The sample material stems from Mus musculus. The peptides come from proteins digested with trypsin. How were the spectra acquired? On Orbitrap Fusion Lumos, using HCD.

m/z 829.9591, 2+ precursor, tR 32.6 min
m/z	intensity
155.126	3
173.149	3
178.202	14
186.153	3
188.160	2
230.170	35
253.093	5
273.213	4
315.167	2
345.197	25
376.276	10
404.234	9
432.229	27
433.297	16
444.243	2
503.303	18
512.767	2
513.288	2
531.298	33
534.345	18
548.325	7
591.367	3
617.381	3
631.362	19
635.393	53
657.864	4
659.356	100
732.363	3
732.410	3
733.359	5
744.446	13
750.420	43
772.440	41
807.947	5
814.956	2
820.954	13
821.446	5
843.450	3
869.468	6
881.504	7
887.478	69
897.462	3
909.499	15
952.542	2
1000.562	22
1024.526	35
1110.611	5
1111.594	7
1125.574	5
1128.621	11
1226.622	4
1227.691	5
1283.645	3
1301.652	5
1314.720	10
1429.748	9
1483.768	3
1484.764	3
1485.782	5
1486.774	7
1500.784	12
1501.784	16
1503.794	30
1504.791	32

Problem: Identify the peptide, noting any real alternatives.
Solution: (+229.16)-DSVQIHDTTGK(+229.16)
Assignment confidence: 0.99
Alternatives: -

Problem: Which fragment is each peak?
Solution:
- intact tag, 230.170
- internal HD, 253.093
- internal SVQ, 315.167
- b1, 345.197
- y1, 376.276
- a2, 404.234
- b2, 432.229
- y2, 433.297
- y6(2+), 444.243
- a3, 503.303
- b7(2+), 512.767
- b3-H2O, 513.288
- b3, 531.298
- y3, 534.345
- y4-H2O, 617.381
- a4, 631.362
- y4, 635.393
- y10(2+), 657.864
- b4, 659.356
- y5-H2O, 732.410
- a5, 744.446
- y5, 750.420
- b5, 772.440
- precursor-H2O(2+), 820.954
- precursor-NH3(2+), 821.446
- y6-H2O, 869.468
- a6, 881.504
- y6, 887.478
- b6, 909.499
- y7, 1000.562
- b7, 1024.526
- y8-H2O, 1110.611
- y8-NH3, 1111.594
- b8, 1125.574
- y8, 1128.621
- b9, 1226.622
- y9, 1227.691
- b10, 1283.645
- y10, 1314.720

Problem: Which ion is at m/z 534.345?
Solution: Identity of m/z 534.345: y3 - the last 3 residues (TGK), charge 1+.

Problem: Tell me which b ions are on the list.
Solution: b1, b2, b3, b4, b5, b6, b7, b8, b9 and b10.